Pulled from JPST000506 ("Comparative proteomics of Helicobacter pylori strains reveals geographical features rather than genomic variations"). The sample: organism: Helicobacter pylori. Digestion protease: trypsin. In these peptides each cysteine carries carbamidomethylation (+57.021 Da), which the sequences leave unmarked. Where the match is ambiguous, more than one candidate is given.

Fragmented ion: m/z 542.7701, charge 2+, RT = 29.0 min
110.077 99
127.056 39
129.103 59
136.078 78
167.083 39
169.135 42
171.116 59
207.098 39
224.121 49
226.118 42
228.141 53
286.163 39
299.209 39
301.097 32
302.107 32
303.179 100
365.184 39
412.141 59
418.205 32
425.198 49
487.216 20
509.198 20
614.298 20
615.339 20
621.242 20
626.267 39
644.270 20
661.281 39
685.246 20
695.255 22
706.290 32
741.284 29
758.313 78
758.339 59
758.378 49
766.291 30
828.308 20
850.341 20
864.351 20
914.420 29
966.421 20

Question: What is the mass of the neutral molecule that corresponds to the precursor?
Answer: Applying (m/z − 1.00728) × 2 yields 1083.526 Da.

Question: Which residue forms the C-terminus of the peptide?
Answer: That is arginine (R).

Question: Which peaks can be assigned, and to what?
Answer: {"303.18": "y2 +QR", "418.21": "y3 +D", "661.28": "y5 +QD", "758.34": "y6 +P", "914.42": "y8 +GV", "644.27": "y5-NH3"}

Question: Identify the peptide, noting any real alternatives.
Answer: GLGVPQDDQR
Probability correct: 0.99

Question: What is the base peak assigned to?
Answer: mz=303.179; ion=y2; description=the last 2 residues (QR), charge 1+

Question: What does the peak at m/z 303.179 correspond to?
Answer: That's y2 at m/z 303.179, in other words the last 2 residues (QR), charge 1+.

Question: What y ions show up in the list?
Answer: y2, y3, y5, y6 and y8.